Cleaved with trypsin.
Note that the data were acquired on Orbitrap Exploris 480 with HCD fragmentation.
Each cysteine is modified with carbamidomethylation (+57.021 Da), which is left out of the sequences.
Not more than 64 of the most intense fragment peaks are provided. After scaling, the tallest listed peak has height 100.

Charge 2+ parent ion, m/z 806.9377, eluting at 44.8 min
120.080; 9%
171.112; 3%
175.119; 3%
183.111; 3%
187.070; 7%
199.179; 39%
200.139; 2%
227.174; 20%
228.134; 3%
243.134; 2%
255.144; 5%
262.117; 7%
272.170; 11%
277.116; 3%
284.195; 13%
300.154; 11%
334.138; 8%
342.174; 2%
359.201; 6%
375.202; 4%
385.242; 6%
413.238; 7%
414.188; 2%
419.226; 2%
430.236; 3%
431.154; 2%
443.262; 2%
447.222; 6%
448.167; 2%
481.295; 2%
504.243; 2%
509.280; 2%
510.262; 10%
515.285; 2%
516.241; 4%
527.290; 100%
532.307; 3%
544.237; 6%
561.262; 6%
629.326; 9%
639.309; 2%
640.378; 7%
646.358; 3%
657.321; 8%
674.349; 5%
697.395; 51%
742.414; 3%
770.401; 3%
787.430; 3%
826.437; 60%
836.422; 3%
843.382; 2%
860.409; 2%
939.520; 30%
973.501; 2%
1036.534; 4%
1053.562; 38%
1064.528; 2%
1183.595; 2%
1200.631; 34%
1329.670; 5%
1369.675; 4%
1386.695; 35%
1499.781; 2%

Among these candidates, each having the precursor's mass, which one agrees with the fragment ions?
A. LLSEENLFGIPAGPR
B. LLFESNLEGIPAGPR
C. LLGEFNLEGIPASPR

C fits best.

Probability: 0.99
Peak assignments:
175.119 → y1
272.170 → y2
359.201 → y3
430.236 → y4
527.290 → y5
640.378 → y6
697.395 → y7
826.437 → y8
939.520 → y9
1053.562 → y10
1200.631 → y11
1329.670 → y12
1386.695 → y13
1499.781 → y14
227.174 → b2
284.195 → b3
413.238 → b4
674.349 → b6
787.430 → b7
973.501 → b9
255.144 → y2-NH3
342.174 → y3-NH3
509.280 → y5-H2O
510.262 → y5-NH3
1036.534 → y10-NH3
1183.595 → y11-NH3
1369.675 → y13-NH3
657.321 → b6-NH3
770.401 → b7-NH3
199.179 → a2
385.242 → a4
171.112 → internal LG
187.070 → internal GE
200.139 → internal NL-CO
228.134 → internal NL
243.134 → internal LE
262.117 → internal FN
277.116 → internal EF
300.154 → internal LGE
334.138 → internal GEF
375.202 → internal FNL
447.222 → internal LGEF
504.243 → internal EFNL
120.080 → imm F